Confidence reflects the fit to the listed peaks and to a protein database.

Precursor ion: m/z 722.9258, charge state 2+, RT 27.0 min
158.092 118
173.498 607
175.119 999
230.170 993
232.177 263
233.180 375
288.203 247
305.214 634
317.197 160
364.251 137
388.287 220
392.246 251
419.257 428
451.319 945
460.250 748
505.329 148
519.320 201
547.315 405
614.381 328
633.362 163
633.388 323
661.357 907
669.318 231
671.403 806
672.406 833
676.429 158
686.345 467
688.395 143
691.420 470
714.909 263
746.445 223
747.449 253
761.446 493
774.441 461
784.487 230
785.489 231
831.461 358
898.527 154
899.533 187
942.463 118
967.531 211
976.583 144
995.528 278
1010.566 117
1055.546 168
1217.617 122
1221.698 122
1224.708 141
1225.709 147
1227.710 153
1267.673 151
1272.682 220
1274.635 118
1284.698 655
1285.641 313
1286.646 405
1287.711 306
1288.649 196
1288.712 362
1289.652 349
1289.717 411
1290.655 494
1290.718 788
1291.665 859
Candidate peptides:
1. (tmtpro)-NQNIGYK(tmtpro), probability 99%
Molecular formula: C52[13C]14H107N13[15N]4O18 | Matched intensity: 28% | Backbone bonds with an ion: 6 of 6 | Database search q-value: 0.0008 | Precursor neutral mass: 1443.837 Da | Stretches of unproven order: none
Annotation:
y_1	451.319
b_3	661.357
y_3	671.403
whole tag	305.214
b_4	774.441
b_1	419.257
b_2	547.315
b_5	831.461
y_2	614.381
y_4+i	785.489
y_4	784.487
a_4	746.445
a_2	519.320
a_3	633.362
y_5	898.527

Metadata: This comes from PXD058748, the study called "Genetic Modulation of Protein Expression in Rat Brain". The sample was obtained from Rattus norvegicus. Conditions of this sample: material: whole brain. Digestion: trypsin. Instrument: Orbitrap Fusion, HCD.